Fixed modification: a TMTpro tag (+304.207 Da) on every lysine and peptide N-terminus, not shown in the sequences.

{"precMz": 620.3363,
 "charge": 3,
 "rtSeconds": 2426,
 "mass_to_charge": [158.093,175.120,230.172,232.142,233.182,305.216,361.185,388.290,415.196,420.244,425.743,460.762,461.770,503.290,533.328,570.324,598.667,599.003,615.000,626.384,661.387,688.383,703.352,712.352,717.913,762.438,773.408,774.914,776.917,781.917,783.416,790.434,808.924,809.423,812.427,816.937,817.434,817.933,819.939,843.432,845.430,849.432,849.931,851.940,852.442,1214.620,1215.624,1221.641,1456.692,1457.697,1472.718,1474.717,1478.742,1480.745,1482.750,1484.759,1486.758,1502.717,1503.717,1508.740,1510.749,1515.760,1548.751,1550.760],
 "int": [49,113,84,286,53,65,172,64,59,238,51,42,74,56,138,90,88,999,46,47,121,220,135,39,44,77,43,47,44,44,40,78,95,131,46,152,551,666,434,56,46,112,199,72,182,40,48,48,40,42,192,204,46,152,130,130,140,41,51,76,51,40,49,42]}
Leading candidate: DLQEM(+15.99)KEEGR 99%
Modifications: oxidation on M5
Monoisotopic mass: 1857.9752 Da
Error: +6.4 ppm
Intensity explained: 30%
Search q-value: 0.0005
Protein: Solute carrier family 2, facilitated glucose transporter member 1 (Slc2a1, P17809)
Location: 240-249
Taxon: Mus musculus
Order taken from the database: K6-E7
Ion assignments:
* 158.093 = y1-17
* 175.120 = y1
* 232.142 = y2
* 305.216 = tag ion
* 361.185 = y3
* 420.244 = b1
* 461.770 = y5^2+
* 533.328 = b2
* 599.003 = precursor-64^3+
* 661.387 = b3
* 762.438 = a4
* 773.408 = b4-17
* 790.434 = b4

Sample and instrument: organism=Mus musculus. The sample: run type: fraction series; material: hippocampus; fraction: 27. The digest was prepared with trypsin. Note that the data were acquired on Orbitrap Exploris 480 with HCD fragmentation.